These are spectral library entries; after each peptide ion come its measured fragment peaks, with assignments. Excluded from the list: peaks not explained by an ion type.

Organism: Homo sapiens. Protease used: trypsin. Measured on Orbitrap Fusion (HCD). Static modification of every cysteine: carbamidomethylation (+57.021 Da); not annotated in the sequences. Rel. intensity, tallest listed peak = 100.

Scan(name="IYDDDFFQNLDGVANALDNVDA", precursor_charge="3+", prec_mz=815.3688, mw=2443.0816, peaks={
    1443.605: (12.9, "b12"),
    1386.586: (7.3, "b11"),
    1272.561: (9.1, "b10 M+1"),
    1271.558: (8.5, "b10"),
    1158.473: (24.0, "b9"),
    1044.432: (19.2, "b8"),
    916.372: (17.1, "b7"),
    902.422: (17.4, "y9"),
    831.382: (8.8, "y8"),
    813.373: (14.2, "y8-H2O"),
    769.304: (25.0, "b6"),
    646.304: (7.8, "y6"),
    622.237: (8.8, "b5"),
    444.173: (7.8, "internal-DNVD"),
    343.161: (7.6, "internal-NLD"),
    329.145: (9.7, "internal-DNV"),
    249.160: (7.1, "a2"),
    205.082: (100.0, "y2"),
    187.071: (14.0, "y2-H2O"),
    120.081: (6.3, "immonium F")
})
Assignment confidence: confident

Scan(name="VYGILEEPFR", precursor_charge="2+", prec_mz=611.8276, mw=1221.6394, peaks={
    1123.579: (13.2, "y9"),
    960.515: (100.0, "y8"),
    903.493: (10.1, "y7"),
    790.410: (71.2, "y6"),
    677.326: (32.3, "y5"),
    548.283: (17.1, "y4"),
    530.273: (1.6, "y4-H2O"),
    447.261: (2.2, "internal-YGIL"),
    433.245: (4.5, "b4"),
    419.240: (15.2, "y3"),
    405.250: (12.3, "a4"),
    402.214: (6.6, "y3-NH3"),
    334.176: (6.6, "internal-YGI"),
    320.161: (39.3, "b3"),
    284.197: (2.6, "internal-GIL"),
    263.139: (24.2, "b2"),
    243.134: (3.8, "internal-LE"),
    235.144: (63.3, "a2"),
    221.092: (2.7, "internal-YG"),
    215.139: (2.2, "internal-LE-CO"),
    175.119: (3.8, "y1"),
    171.113: (1.9, "internal-GI"),
    143.118: (5.5, "internal-GI-CO"),
    136.076: (38.9, "immonium Y"),
    120.081: (3.3, "immonium F")
})
Assignment confidence: confident